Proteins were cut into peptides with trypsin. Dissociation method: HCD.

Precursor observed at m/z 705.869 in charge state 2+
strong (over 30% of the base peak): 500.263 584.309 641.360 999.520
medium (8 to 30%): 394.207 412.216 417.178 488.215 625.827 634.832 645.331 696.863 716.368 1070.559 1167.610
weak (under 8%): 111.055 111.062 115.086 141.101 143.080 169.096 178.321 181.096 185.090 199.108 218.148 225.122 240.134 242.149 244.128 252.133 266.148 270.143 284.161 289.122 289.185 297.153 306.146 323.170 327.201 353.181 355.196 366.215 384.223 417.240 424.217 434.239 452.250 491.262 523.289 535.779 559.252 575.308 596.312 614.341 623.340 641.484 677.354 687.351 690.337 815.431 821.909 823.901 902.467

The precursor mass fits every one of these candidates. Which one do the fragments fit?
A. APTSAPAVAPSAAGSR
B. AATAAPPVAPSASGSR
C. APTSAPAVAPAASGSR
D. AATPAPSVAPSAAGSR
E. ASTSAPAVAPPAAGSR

Answer: D
Matched b and y ions stand at 6 for A, 5 for B, 6 for C, 14 for D and 0 for E.

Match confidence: 99%
Annotated peaks: 999.52 is y_11; 500.26 is y_11^2+; 584.31 is y_13^2+; 645.33 is y_7; 1167.61 is y_13; 716.37 is y_8; 634.83 is y_14^2+; 696.86 is p-H2O^2+; 1070.56 is y_12; 625.83 is y_14-H2O^2+; 412.22 is b_5; 394.21 is b_5-H2O; 169.10 is int. PA; 902.47 is y_10; 244.13 is b_3; 815.43 is y_9; 355.20 is int. APSV; 141.10 is int. PA-CO; 270.14 is int. ATP; 353.18 is int. PAPS; 252.13 is int. ATP-H2O; 323.17 is b_4-H2O; 535.78 is y_12^2+; 523.29 is int. PAPSVA; 452.25 is int. PAPSV; 677.35 is b_8-H2O; 181.10 is int. TP-H2O; 199.11 is int. TP; 575.31 is y_13-H2O^2+; 491.26 is b_6-H2O; 115.09 is a_2; 143.08 is b_2; 384.22 is a_5; 266.15 is int. PAP; 185.09 is int. PS; 284.16 is int. PSV